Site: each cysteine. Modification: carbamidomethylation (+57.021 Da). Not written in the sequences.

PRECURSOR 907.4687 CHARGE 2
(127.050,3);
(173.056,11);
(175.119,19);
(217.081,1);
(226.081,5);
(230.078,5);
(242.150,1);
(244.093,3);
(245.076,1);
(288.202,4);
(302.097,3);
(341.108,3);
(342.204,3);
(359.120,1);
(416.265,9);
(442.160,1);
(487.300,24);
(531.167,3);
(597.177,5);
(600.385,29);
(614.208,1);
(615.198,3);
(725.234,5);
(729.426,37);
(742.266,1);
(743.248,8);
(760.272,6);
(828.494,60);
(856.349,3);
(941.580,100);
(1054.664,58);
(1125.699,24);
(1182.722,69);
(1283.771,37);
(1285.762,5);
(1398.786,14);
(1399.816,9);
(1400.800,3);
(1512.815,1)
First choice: GDENDTGAIIVEIAQLR, probability 99%
Formula: C76H128N22O29 | Calculated mass: 1812.9218 Da | Precursor error: +0.6 ppm | Intensity explained: 94% | Cleavages seen: 15 of 16 | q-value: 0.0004
Annotated peaks: 175.119 y1, 288.202 y2, 416.265 y3, 487.300 y4, 600.385 y5, 729.426 y6, 828.494 y7, 941.580 y8, 1054.664 y9, 1125.699 y10, 1182.722 y11, 1283.771 y12, 1398.786 y13, 173.056 b2, 302.097 b3, 531.167 b5, 760.272 b8, 614.208 b6-H2O, 742.266 b8-H2O, 743.248 b8-NH3, 217.081 int. DT, 226.081 int. EN-H2O, 230.078 int. ND, 242.150 int. QL, 244.093 int. EN, 245.076 int. DE, 341.108 int. DEN-H2O, 342.204 int. IVE, 359.120 int. DEN

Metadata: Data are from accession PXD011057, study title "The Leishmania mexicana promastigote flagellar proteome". Sampled organism(s): Leishmania mexicana MHOM/GT/2001/U1103. Sample details: run type: fraction series; time: promastigote stage; material: deflagellated cell bodies; extract: detergent-soluble (1% octylglucoside supernatant); fraction: gel slice 3. Digestion enzyme: trypsin. Instrument used: Q Exactive.